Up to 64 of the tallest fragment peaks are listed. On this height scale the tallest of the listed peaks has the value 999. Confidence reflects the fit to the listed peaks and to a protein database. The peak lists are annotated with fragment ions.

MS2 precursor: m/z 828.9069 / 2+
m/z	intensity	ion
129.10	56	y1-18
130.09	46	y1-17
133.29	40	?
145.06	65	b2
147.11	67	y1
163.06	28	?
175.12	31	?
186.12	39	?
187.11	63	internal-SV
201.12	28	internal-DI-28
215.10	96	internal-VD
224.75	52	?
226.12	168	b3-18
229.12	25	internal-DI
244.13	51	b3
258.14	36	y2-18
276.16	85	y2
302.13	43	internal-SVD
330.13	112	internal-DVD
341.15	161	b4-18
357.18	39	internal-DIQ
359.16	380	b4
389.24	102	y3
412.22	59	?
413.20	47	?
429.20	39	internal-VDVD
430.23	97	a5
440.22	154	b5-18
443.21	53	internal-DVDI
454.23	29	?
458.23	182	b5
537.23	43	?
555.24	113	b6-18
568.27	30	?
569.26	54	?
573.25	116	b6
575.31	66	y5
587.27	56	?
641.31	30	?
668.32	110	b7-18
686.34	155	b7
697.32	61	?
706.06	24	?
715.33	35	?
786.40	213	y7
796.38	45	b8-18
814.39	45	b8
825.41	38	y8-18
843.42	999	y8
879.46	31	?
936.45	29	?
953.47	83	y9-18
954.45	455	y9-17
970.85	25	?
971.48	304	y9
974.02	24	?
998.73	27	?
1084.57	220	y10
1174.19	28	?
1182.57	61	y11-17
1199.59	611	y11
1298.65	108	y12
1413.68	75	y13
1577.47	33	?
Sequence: GSVDVDIQGPNGEIEK
Match probability: 0.99
Calculated monoisotopic mass: 1655.8002 Da
Precursor error: -0.6 ppm
Backbone bonds with an ion: 12 of 15
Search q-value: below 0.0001
Observed mass: 1655.799 Da
Residues the ladder does not order: G1-S2, P10-N11, G12-E13

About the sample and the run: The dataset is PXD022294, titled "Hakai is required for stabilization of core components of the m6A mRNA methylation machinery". Sample origin: Drosophila melanogaster. Sample details: strain: S2R+; material: cells; genotype: control knockdown (lacZ dsRNA). Digestion was done with trypsin. The spectra come from Q Exactive Plus, and fragmentation was by HCD.